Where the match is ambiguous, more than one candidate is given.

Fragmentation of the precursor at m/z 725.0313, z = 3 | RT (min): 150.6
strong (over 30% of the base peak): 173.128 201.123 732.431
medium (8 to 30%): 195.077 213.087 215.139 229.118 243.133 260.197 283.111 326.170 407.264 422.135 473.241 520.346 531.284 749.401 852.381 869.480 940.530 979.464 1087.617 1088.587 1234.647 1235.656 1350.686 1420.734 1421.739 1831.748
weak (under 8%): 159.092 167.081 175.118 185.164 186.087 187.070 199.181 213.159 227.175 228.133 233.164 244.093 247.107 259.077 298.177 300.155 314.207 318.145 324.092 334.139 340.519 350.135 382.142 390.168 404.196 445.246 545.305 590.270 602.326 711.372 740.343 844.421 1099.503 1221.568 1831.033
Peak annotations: 260.20 [y2]; 407.26 [y3]; 520.35 [y4]; 732.43 [y6]; 869.48 [y7]; 940.53 [y8]; 1234.65 [y10]; 1420.73 [y12]; 201.12 [b2]; 314.21 [b3]; 173.13 [a2]; 187.07 [int. AD]; 199.18 [int. LL-CO]; 213.09 [int. PD]; 215.14 [int. LE-CO]; 227.18 [int. LL]; 229.12 [int. DL]; 243.13 [int. LE]; 326.17 [int. PDL]; 334.14 [int. ADF]; 350.14 [int. YAD]; 382.14 [int. M[Oxidation]YA]; 390.17 [int. LEM[Oxidation]]; 473.24 [int. PDLF]; 1235.66 [y10 isotope]; 1421.74 [y12 isotope]
Ranked matches:
1. SLLEM[Oxidation]YADFFAHPDLFLK (0.90)
Molecular formula: C104H149N21O28S | Monoisotopic mass: 2172.0602 Da | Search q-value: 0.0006 | Organism: Mytilus edulis | Precursor neutral mass: 2172.072 Da | Order taken from the database: S1-L2, E4-Y6, A7-D8, P13-D14, L17-K18

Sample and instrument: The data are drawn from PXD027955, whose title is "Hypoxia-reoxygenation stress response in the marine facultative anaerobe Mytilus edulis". The specimen is from Mytilus edulis. The sample: material: digestive gland mitochondria; extract: phosphoprotein enrichment; treatment: hypoxia-reoxygenation (10 min anoxia, 15 min reoxygenation). Digestion: trypsin. The mass spectrometer used for acquisition was Q Exactive.